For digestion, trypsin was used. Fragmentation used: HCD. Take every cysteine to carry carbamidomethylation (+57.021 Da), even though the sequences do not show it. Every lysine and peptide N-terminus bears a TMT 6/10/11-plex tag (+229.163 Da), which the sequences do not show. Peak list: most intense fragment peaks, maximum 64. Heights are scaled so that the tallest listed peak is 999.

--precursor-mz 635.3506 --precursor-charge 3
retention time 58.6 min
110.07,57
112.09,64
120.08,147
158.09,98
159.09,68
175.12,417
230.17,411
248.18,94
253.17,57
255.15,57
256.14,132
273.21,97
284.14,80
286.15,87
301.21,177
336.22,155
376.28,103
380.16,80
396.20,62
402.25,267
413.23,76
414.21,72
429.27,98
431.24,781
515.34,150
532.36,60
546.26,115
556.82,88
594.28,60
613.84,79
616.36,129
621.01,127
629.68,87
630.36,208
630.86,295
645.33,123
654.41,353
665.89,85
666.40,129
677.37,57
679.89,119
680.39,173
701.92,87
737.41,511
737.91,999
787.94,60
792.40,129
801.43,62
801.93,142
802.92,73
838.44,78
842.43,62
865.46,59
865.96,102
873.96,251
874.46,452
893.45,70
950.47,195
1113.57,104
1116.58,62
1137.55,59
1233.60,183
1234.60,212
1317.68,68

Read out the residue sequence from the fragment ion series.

The precursor appears at m/z 635.3506 with charge 3+; its neutral mass is 1903.030 Da.

We read the y series from the C-terminus, starting from water plus a proton (19.018):
y1 175.12: +156.10 = R
y3 431.24: +256.12 = a mass that would fit Q + Q
y4 546.26: +115.02 = D
y5 645.33: +99.07 = V
y6 792.40: +147.07 = F
y7 893.45: +101.05 = T
y8 950.47: +57.02 = G
y10 1233.60: +283.13 = a gap that could be P + W
Subtracting the last y ion from MH+: 670.44 = an open gap

Here is the b series, read from the N-terminus and starting from a proton (1.007):
b1 301.21: +300.20 = A with the terminal +229.16
b2 402.25: +101.04 = T
b3 515.34: +113.09 = L/I

Across the two ladders, b 515.34 to the complement of y 1233.60: 156.10 = R

Partial sequence: ATLR[gap 283.13]GTFVD[gap 256.12]R. L = Leu or Ile.

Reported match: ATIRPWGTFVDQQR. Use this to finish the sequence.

283.13 Da is PW, whose residues add up to 283.132.
256.12 Da is QQ, whose residues add up to 256.117.
Total: 1903.027 Da calculated, 1903.030 Da from the precursor.

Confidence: 99%
Explained peaks: 112.09: R-NH3 immonium | 120.08: F immonium | 158.09: y1-NH3 | 159.09: W immonium | 175.12: y1 | 230.17: intact tag | 256.14: PW-CO internal | 273.21: a1 | 284.14: PW internal | 286.15: y2-NH3 | 301.21: b1 | 336.22: b4^2+ | 402.25: b2 | 413.23: y3-H2O | 414.21: y3-NH3 | 431.24: y3 | 515.34: b3 | 546.26: y4 | 556.82: b8^2+ | 629.68: precursor-NH3^3+ | 630.36: b9^2+ | 630.86: b9^2+ 13C | 645.33: y5 | 654.41: b4-NH3 | 679.89: b10^2+ | 680.39: b10^2+ 13C | 737.41: b11^2+ | 792.40: y6 | 801.43: b12^2+ | 865.46: b13^2+ | 893.45: y7 | 950.47: y8 | 1233.60: y10 | 1234.60: y10 13C